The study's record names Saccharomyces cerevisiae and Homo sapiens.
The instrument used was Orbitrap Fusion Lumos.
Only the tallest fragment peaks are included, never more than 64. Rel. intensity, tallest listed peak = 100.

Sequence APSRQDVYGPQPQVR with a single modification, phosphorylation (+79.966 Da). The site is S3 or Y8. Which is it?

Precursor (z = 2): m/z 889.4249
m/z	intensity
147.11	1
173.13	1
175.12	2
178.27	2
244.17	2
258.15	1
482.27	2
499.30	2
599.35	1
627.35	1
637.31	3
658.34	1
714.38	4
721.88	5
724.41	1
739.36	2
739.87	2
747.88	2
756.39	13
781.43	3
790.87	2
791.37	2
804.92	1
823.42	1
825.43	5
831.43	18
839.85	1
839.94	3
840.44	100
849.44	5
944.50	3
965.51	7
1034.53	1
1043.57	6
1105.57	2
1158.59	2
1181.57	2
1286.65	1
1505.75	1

site: S3 | peptide: APS(ph)RQDVYGPQPQVR. Compatible with y12++ at 721.88, y8+ at 944.50 and y9+ at 1043.57: S3. Not compatible: Y8.

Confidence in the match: high, 99%
Explained peaks:
175.12  y1+
499.30  y4+
724.41  y6+
781.43  y7+
944.50  y8+
1043.57  y9+
1158.59  y10+
1286.65  y11+
721.88  y12++
482.27  y4-NH3+
756.39  y13-H3PO4++
804.92  y14-H3PO4++
637.31  b6-H3PO4+
1181.57  b11-H3PO4+
1505.75  b14-H3PO4+
840.44  p-H3PO4++